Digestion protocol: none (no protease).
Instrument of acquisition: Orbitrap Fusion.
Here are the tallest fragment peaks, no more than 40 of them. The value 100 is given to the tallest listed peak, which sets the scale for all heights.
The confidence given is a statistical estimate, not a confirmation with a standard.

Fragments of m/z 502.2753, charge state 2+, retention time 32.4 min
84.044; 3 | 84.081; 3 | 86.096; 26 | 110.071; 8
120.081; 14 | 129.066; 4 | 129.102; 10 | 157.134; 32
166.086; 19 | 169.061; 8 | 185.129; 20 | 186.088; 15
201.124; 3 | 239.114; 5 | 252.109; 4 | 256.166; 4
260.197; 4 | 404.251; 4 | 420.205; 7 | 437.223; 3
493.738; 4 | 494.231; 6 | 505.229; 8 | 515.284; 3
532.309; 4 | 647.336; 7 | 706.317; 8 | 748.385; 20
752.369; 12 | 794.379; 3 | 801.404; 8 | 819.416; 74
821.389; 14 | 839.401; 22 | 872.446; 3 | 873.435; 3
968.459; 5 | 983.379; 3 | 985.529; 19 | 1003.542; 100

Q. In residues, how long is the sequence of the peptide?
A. 10 residues.

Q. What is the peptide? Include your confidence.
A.
1. ALATDQGSKL - 99%

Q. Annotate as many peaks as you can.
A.
  1003.542 precursor+
  819.416 y8+
  157.134 a2+
  86.096 imm L/I
  185.129 b2+
  748.385 y7+
  186.088 internal-QG
  801.404 y8-H2O+
  647.336 y6+
  404.251 y4+
  532.309 y5+
  256.166 b3+
  260.197 y2+
  515.284 y5-NH3+
  84.081 imm K-NH3
  84.044 imm Q-NH3
  872.446 b9+

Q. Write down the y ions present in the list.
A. y2, y4, y5, y6, y7 and y8.

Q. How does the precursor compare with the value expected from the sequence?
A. A theoretical m/z of 502.2746 puts the error at +1.5 ppm.

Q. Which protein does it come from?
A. Ragulator complex protein LAMTOR3 (LAMTOR3, Q9UHA4), residues 54 to 63.